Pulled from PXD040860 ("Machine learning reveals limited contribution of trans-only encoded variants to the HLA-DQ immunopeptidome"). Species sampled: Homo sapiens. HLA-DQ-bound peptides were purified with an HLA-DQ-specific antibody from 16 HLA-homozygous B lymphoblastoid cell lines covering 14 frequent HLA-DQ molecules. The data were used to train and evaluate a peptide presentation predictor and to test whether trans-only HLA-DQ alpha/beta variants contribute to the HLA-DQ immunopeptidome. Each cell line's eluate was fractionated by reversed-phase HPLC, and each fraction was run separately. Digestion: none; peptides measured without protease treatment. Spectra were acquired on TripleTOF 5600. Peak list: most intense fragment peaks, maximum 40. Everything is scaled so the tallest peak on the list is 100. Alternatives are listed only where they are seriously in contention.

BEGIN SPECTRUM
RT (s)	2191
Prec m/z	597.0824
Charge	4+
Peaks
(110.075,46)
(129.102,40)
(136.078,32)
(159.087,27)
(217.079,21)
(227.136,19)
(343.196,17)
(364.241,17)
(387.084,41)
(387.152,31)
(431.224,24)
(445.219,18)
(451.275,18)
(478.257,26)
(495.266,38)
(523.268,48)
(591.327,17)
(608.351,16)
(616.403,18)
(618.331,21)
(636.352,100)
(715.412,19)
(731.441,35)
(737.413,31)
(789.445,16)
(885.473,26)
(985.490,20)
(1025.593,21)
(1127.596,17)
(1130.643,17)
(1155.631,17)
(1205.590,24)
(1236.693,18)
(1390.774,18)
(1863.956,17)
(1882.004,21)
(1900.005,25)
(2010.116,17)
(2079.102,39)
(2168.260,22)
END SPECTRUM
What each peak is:
ion	m/z
y6	616.403
y7 +D	731.441
b5	523.268
b6 +L	636.352
b13	1390.774
b16++ +TYD	885.473
b21++	1155.631
b6-H2O	618.331
b7-H2O	715.412
b14-H2O++	737.413
a5	495.266
a6	608.351
int LHL	364.241
int ISET	431.224
immonium H	110.075
immonium Y	136.078
Peptide call: SANLHLPKLSISETYDLKSVLG [0.90]
Modified residues: none | Molecular formula: C107H177N27O34 | Calculated mass: 2384.2951 Da | Intensity explained: 48% | From protein: Alpha-1-antiproteinase (SERPINA1, P34955) | Protein positions: 305-326 | Species: Bos taurus | Observed mass: 2384.300 Da | Order not shown by the fragments: S1-H5, P7-E13, T14-Y15, L17-L21